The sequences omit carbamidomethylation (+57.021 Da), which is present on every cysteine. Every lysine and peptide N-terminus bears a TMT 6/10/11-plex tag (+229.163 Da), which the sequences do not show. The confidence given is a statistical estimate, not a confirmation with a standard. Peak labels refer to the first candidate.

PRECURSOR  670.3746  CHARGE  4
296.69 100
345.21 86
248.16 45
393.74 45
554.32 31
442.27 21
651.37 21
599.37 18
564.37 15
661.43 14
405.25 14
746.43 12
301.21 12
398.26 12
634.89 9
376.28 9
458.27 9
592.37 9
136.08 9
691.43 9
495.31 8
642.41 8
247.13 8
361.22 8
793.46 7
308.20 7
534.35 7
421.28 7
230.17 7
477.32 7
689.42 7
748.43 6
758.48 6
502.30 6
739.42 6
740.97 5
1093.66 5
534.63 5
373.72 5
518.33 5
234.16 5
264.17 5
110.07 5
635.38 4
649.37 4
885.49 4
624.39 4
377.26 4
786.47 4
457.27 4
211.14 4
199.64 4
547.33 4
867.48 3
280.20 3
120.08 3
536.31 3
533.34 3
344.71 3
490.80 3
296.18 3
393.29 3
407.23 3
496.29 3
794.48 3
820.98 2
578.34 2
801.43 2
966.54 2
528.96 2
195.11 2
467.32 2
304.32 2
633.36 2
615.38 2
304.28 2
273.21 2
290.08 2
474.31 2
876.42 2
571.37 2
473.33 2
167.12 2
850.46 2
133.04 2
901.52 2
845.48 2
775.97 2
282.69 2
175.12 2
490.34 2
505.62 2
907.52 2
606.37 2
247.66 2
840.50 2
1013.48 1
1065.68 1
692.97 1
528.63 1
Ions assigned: y1 at 376.28; y2 at 477.32; y3 at 534.35; y4 at 649.37; y5 at 746.43; y5²⁺ at 373.72; b2 at 458.27; b6²⁺ at 578.34; b7²⁺ at 634.89; b8²⁺ at 691.43; b9²⁺ at 740.97; b10²⁺ at 820.98; b11²⁺ at 885.49; immonium C(cam) at 133.04; immonium Y at 136.08; intact tag at 230.17
Assignment: DIKPENLLVCEYPDGTK (highly likely)
Modified residues: only the fixed ones
Elemental formula: C111[13C]12H199N24[15N]3O36S
Monoisotopic mass: 2677.4605 Da
Share of listed intensity explained: 13%
Order not shown by the fragments: D1-I2, K3-N6

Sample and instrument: The sample was sourced from Rattus norvegicus. Recorded for this sample: material: adenohypophysis; multiplexed conditions: negative control and GnRH (gonadorelin) treated. Digestion enzyme: trypsin. Instrument: Q Exactive HF; fragmentation: HCD.